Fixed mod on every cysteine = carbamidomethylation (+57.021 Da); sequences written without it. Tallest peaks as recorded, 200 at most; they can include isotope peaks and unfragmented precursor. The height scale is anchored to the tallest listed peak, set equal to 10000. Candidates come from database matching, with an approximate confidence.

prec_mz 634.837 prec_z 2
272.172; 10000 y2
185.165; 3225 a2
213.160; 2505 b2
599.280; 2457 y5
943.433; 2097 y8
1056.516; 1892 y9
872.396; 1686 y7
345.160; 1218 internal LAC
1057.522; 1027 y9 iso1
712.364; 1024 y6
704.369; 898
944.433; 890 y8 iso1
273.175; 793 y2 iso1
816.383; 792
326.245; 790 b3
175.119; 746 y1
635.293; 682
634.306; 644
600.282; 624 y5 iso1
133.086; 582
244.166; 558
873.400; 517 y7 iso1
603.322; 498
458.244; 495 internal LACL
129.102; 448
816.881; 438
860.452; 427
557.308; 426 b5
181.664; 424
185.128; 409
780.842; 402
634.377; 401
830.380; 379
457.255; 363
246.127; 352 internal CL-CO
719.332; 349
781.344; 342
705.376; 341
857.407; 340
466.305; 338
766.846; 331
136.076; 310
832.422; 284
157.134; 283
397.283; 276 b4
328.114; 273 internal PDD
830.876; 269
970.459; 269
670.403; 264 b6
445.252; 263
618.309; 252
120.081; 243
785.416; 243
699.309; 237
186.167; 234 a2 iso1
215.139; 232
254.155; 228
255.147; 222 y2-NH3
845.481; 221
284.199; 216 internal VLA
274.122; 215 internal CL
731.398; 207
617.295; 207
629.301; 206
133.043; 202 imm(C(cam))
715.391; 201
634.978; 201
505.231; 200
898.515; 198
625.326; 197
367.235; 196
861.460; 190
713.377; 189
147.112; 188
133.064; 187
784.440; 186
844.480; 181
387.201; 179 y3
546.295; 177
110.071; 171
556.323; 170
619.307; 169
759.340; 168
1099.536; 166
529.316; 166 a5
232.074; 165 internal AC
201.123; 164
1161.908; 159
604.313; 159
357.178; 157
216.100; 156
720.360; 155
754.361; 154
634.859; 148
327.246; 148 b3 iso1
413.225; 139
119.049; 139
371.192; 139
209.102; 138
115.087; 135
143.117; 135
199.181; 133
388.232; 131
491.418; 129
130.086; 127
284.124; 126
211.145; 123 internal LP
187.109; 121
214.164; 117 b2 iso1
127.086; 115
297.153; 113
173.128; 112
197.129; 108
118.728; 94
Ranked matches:
  IVLACLPDDPR, probability 99%
Molecular formula: C55H93N15O17S
Matched intensity: 63%
Bonds covered: 8 of 10
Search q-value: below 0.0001
Source protein: Decaprenylphosphoryl-2-keto-beta-D-erythro-pentose reductase (dprE2, P9WGS9)
Residues: 37-47
Likely also present: LASENNIDLAGVTGTGVGGR/3 at m/z 634.33, with 185.128 -> b2 | 388.232 -> y4 | 445.252 -> y5 | 603.322 -> y7 | 704.369 -> y8 | 857.407 -> b8

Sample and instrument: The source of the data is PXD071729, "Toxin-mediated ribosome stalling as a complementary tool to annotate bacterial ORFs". This sample is of Mycobacterium tuberculosis H37Rv origin. For digestion, trypsin was used. The instrument was Orbitrap Eclipse.